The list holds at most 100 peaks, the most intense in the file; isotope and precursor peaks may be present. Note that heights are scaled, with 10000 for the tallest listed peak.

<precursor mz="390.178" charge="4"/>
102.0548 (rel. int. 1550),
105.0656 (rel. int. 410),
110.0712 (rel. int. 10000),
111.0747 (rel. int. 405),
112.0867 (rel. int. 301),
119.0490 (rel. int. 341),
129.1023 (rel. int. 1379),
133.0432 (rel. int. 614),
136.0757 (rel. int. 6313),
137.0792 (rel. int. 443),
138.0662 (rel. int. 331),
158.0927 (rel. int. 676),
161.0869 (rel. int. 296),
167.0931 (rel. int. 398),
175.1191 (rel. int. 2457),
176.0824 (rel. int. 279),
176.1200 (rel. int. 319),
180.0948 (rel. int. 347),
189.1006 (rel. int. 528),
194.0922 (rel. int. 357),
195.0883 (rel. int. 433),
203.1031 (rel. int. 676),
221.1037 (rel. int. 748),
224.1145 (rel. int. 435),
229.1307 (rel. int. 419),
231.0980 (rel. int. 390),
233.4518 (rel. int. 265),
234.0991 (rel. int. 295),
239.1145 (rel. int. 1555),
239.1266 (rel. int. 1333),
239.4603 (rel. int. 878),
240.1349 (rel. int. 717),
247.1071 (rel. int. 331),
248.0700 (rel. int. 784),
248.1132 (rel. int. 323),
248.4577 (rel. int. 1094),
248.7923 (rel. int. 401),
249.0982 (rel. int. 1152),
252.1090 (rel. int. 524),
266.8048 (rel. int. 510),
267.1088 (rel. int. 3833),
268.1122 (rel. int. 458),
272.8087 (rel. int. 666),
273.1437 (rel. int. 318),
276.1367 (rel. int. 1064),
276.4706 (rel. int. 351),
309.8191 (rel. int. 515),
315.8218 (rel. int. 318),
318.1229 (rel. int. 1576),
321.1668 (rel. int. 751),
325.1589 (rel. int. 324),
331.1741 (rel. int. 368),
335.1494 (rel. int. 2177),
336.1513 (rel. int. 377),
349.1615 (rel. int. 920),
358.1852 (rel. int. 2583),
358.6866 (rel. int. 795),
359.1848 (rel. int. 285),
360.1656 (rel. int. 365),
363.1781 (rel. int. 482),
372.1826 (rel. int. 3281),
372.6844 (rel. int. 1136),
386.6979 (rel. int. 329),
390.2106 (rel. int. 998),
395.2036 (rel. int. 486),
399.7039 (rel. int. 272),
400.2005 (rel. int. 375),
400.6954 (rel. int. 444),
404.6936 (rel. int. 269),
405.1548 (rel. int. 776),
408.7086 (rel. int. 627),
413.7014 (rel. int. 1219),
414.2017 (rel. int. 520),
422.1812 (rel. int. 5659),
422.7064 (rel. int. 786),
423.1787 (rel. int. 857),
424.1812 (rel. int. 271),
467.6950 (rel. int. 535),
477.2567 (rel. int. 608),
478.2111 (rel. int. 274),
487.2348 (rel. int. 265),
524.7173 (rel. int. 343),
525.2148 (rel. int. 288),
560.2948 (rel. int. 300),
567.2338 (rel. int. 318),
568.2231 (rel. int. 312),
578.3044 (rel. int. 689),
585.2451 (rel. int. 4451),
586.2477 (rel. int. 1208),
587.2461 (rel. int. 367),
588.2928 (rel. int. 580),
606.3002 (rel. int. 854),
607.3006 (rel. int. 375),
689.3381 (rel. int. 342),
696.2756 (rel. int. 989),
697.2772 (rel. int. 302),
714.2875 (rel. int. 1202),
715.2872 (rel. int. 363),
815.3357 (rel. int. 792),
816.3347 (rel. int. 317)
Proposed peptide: HEKPGGHTEYSC(+57.02)R, probability 0.99
Mods: carbamidomethylation on C12
Matched intensity: 73%
Residues the ladder does not order: H1-E2, P4-G6
Ion assignments: imm. E at 102.0548 | imm. H at 110.0712 | imm. H+i at 111.0747 | imm. R-NH3 at 112.0867 | imm. C(cam) at 133.0432 | imm. Y at 136.0757 | imm. Y+i at 137.0792 | y1-NH3 at 158.0927 | int GH-CO at 167.0931 | y1 at 175.1191 | b3-H2O^2 at 189.1006 | int GH at 195.0883 | int TE-CO at 203.1031 | int TE at 231.0980 | a2 at 239.1145 | int SC(+57.02) at 248.0700 | b7^3 at 248.4577 | b7^3+i at 248.7923 | b2-H2O at 249.0982 | int GGH at 252.1090 | b2 at 267.1088 | b2+i at 268.1122 | y2-NH3 at 318.1229 | y2 at 335.1494 | y2+i at 336.1513 | int PGGH at 349.1615 | b7-H2O^2 at 363.1781 | b7^2 at 372.1826 | b7^2+i at 372.6844 | b3 at 395.2036 | y3-NH3 at 405.1548 | b8-H2O^2 at 413.7014 | b8-H2O^2+i at 414.2017 | y3 at 422.1812 | b8^2 at 422.7064 | y7-H2O^2 at 467.6950 | y9-H2O^2 at 524.7173 | y9-H2O^2+i at 525.2148 | y4-H2O at 567.2338 | y4-NH3 at 568.2231 | a6 at 578.3044 | y4 at 585.2451 | y4+i at 586.2477 | y4+2i at 587.2461 | b6-H2O at 588.2928 | b6 at 606.3002 | b6+i at 607.3006 | y5-H2O at 696.2756 | y5-H2O+i at 697.2772 | y5 at 714.2875 | y5+i at 715.2872 | y6 at 815.3357 | y6+i at 816.3347

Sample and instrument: Source species: Arabidopsis thaliana. For digestion, trypsin was used. Mass spectrometer: LTQ Orbitrap Elite. Fragmentation method: HCD.